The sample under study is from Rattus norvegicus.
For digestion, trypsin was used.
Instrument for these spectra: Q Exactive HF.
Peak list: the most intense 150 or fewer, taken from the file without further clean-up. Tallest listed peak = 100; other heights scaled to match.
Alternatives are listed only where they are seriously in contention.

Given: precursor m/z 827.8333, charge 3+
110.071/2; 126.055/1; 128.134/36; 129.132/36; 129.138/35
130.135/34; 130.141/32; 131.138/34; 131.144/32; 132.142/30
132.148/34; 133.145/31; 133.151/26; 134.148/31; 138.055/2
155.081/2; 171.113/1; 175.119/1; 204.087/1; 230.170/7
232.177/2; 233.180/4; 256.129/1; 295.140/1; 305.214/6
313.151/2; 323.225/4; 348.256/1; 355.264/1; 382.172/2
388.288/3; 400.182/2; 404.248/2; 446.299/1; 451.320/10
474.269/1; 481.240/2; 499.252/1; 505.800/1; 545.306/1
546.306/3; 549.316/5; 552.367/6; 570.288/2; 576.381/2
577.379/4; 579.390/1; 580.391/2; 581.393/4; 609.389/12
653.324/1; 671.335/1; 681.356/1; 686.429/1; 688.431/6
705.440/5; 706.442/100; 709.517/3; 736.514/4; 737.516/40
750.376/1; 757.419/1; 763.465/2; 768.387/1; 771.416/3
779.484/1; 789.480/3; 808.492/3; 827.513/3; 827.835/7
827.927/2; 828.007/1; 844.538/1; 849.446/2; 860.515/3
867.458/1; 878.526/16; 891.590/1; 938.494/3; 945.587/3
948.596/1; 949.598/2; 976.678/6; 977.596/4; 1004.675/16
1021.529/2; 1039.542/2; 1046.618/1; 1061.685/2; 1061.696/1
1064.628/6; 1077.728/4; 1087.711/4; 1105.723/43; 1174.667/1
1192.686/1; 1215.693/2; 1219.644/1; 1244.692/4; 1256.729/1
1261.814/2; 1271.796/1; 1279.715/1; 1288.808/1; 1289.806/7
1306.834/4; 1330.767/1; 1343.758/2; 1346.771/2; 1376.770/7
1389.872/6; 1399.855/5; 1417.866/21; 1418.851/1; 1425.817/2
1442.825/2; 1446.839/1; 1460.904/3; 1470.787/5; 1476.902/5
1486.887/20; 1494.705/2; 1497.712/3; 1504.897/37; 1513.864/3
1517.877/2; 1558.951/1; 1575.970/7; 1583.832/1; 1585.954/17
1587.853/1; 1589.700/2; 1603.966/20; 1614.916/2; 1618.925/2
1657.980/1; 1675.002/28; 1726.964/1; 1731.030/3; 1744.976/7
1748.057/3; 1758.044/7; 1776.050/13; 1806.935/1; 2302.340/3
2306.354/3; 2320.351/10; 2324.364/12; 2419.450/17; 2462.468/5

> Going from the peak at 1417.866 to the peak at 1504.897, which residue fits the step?
Delta = 87.031; match: serine (S) (residue mass 87.032).

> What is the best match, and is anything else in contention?
(+304.21)-K(+304.21)PGLTPSQSVATPGTK(+304.21)
Assignment confidence: very high, 99%

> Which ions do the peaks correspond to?
451.320 [y1] | 552.367 [y2] | 609.389 [y3] | 706.442 [y4] | 404.248 [y5++] | 878.526 [y6] | 977.596 [y7] | 1064.628 [y8] | 1192.686 [y9] | 1279.715 [y10] | 1376.770 [y11] | 1744.976 [y15] | 737.516 [b1] | 891.590 [b3] | 446.299 [b3++] | 1004.675 [b4] | 1105.723 [b5] | 1289.806 [b7] | 1417.866 [b8] | 1504.897 [b9] | 1603.966 [b10] | 1675.002 [b11] | 1776.050 [b12] | 688.431 [y4-H2O] | 789.480 [y5-H2O] | 860.515 [y6-H2O] | 1046.618 [y8-H2O] | 1174.667 [y9-H2O] | 1726.964 [y15-H2O] | 1087.711 [b5-H2O] | 1271.796 [b7-H2O] | 1399.855 [b8-H2O] | 1486.887 [b9-H2O] | 1585.954 [b10-H2O] | 1657.980 [b11-NH3] | 1758.044 [b12-H2O] | 709.517 [a1] | 976.678 [a4] | 1077.728 [a5] | 1261.814 [a7] | 1389.872 [a8] | 1476.902 [a9] | 1575.970 [a10] | 1748.057 [a12] | 827.835 [precursor+++] | 155.081 [PG internal] | 171.113 [GL internal] | 256.129 [TPG internal] | 295.140 [PSQ-H2O internal] | 313.151 [PSQ internal] | 400.182 [PSQS internal] | 499.252 [PSQSV internal] | 570.288 [PSQSVA internal] | 305.214 [whole tag] | 128.134 [reporter ion] | 129.132 [reporter ion] | 129.138 [reporter ion] | 130.135 [reporter ion] | 130.141 [reporter ion] | 131.138 [reporter ion] | 131.144 [reporter ion] | 132.142 [reporter ion] | 132.148 [reporter ion] | 133.145 [reporter ion] | 133.151 [reporter ion] | 134.148 [reporter ion]

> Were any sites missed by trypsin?
Missed cleavages: none.

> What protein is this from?
CTTNBP2 N-terminal like (Cttnbp2nl, A0ABK0LXY2), residues 623 to 638.